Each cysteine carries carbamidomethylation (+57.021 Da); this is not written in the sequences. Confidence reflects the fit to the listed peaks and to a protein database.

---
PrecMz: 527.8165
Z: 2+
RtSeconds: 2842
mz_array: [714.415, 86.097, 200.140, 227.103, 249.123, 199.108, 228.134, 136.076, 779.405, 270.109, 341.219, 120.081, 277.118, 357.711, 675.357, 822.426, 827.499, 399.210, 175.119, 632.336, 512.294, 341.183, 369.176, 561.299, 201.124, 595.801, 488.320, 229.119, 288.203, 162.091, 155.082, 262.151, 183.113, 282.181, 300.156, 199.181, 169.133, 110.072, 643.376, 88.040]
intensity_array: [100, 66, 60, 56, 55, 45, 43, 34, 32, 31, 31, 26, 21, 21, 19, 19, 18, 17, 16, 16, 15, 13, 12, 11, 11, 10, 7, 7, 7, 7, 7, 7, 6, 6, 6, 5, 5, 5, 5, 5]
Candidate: NLLPEVTLR
Conf.: very high
Mods: none
Chemical formula: C47H83N13O14
Monoisotopic mass: 1053.6182 Da
Intensity explained: 56%
Neutral mass: 1053.618 Da
Annotated peaks:
imm. L/I: 86.097
y1: 175.119
VT-H2O internal: 183.113
PE-CO internal: 199.108
a2: 200.140
VT internal: 201.124
PE internal: 227.103
b2: 228.134
EV internal: 229.119
y2: 288.203
b3: 341.219
y6++: 357.711
y4: 488.320
y6: 714.415
y7: 827.499

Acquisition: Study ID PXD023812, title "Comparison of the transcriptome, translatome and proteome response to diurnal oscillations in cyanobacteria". Sample organism: Synechocystis sp. PCC 6803 substr. GT-I. The study asks why oscillating transcription under day-night cycles does not translate into oscillating protein levels in cyanobacteria. Synechocystis sp. PCC 6803 was grown in a turbidostat photobioreactor under an artificial sinusoidal day-night light regime and sampled at five diurnal time points in duplicate. The runs are the shotgun proteomics layer of a transcriptome, translatome and proteome comparison. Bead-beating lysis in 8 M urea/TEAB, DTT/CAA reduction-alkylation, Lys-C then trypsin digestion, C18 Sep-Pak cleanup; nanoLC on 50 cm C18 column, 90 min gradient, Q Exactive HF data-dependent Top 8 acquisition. Sample conditions: strain: PCC 6803 substrain GT-I; material: cells; medium: BG-11; setting: turbidostat photobioreactor, artificial day-night light regime, 7% CO2. Digestion was done with trypsin. Precursors were fragmented using HCD; instrument: Q Exactive HF.